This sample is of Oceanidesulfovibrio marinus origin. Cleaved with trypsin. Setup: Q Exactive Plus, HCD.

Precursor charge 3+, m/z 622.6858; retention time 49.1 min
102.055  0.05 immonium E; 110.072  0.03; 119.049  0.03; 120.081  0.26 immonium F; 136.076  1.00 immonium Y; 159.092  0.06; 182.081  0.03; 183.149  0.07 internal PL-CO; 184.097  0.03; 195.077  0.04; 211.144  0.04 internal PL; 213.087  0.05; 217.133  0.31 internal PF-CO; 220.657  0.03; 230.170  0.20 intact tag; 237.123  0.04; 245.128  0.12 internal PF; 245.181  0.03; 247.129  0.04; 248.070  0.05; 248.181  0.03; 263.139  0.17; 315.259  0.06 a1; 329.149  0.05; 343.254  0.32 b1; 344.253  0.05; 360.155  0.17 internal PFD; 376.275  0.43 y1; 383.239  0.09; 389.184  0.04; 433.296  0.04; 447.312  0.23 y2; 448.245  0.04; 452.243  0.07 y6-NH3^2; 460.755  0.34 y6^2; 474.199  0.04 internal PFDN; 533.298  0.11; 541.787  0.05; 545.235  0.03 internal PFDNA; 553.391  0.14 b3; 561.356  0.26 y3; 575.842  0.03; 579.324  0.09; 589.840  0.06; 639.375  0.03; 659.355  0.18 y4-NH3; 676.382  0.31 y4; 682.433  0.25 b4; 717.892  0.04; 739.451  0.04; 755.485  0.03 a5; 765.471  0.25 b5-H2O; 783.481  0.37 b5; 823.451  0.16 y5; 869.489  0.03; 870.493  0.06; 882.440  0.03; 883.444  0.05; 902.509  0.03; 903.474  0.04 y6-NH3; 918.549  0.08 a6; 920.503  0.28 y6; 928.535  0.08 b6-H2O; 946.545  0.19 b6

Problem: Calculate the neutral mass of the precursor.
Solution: Subtract 1.00728 from the m/z and multiply the result by 3: 1865.036 Da.

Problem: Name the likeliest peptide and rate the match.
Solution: (tmt)-LPLETYPFDNAK(tmt) (0.99)

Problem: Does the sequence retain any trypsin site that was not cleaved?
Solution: No, none.

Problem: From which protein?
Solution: Dihydroorotate dehydrogenase electron transfer subunit (DQK91_20005, A0A6P1ZAX2), residues 155 to 166.

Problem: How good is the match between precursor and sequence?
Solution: Calculated m/z: 622.6853; error: +0.8 ppm.

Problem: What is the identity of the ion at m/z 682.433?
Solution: You are looking at b4 at m/z 682.433, which corresponds to the first 4 residues (LPLE), charge 1+.